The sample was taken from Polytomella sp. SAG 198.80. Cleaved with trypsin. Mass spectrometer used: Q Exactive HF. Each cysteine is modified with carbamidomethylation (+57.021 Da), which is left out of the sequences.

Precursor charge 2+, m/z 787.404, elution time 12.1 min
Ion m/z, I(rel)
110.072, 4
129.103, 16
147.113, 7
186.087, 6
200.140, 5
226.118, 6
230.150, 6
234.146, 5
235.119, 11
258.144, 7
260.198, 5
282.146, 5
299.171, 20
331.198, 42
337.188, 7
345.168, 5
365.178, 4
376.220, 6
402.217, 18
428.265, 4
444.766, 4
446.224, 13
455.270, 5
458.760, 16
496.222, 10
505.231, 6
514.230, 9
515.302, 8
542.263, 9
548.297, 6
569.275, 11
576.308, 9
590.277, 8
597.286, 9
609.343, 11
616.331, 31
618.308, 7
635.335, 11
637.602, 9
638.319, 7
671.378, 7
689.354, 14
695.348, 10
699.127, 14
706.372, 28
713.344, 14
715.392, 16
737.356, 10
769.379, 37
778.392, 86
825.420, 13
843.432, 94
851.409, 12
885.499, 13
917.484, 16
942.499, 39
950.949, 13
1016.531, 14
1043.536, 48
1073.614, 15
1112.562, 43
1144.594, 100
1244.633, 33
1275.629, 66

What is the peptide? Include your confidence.
QGLMTTVHASTATQK (99%)

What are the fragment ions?
1144.59: y11, 843.43: y8, 778.39: prec-H2O 2+, 1275.63: y12, 1043.54: y10, 942.50: y9, 706.37: y7, 299.17: b3, 129.10: y1-H2O, 825.42: y8-H2O, 851.41: b8-NH3, 635.34: y6, 514.23: b5-NH3, 258.14: y2-NH3, 147.11: y1, 638.32: y12 2+, 618.31: y6-NH3, 376.22: y3, 548.30: y5, 186.09: b2, 282.15: b3-NH3, 110.07: imm H

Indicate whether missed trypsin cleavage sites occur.
No missed cleavages.

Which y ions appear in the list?
y1, y3, y5, y6, y7, y8, y9, y10, y11 and y12.

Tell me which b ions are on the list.
b2 and b3.